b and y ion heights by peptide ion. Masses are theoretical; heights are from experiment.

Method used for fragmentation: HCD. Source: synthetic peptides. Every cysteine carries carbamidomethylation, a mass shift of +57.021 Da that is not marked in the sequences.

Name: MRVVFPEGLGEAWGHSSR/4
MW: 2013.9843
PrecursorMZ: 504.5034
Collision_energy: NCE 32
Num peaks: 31
175.119 7 y1
243.625 5 y4++
262.151 4 y2
272.135 4 y5++
288.149 5 b2
317.181 4 b5++
349.183 15 y3
365.175 10 y6++
387.217 7 b3
400.694 13 y7++
430.228 1 b7++
458.739 4 b8++
461.553 24 y13+++
465.215 5 y8++
486.286 46 b4
493.726 48 y9++
510.576 2 y14+++
543.263 50 y5
550.268 9 y10++
578.778 37 y11++
614.298 2 b17+++
633.354 100 b5
643.300 12 y12++
691.826 11 y13++
729.343 29 y6
800.380 20 y7
859.449 7 b7
916.471 17 b8
929.422 5 y8
986.444 16 y9
1156.549 4 y11

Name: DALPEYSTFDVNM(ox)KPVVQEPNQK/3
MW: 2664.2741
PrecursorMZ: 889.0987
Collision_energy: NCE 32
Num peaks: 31
147.113 4 y1
187.071 67 b2
275.171 7 y2
300.155 16 b3
372.188 3 y6++
389.214 6 y3
397.208 2 b4
486.267 87 y4
519.783 8 y9++
526.251 1 b5
583.830 2 y10++
615.310 15 y5
657.348 2 y11++
714.369 6 y12++
743.368 18 y6
763.903 11 y13++
821.417 8 y14++
842.437 21 y7
894.951 12 y15++
941.505 5 y8
945.475 11 y16++
988.991 18 y17++
1038.558 100 y9
1070.523 26 y18++
1135.044 10 y19++
1166.653 11 y10
1183.570 33 y20++
1313.688 3 y11
1427.731 8 y12
1526.800 4 y13
1641.827 3 y14

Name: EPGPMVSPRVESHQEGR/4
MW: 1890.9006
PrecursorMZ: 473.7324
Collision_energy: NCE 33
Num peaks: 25
175.119 9 y1
181.095 39 y3++
227.103 1 b2
232.140 17 y2
245.124 1 y4++
313.654 6 y5++
361.183 13 y3
398.871 5 y10+++
427.881 35 y11+++
460.904 32 y12+++
471.225 6 y8++
489.242 28 y4
504.584 23 y13+++
536.935 11 y14+++
549.276 1 y9++
555.942 3 y15+++
590.295 2 b11++
597.802 35 y10++
626.300 7 y5
641.318 100 y11++
690.853 88 y12++
713.333 4 y6
756.373 62 y13++
833.410 2 y15++
941.444 1 y8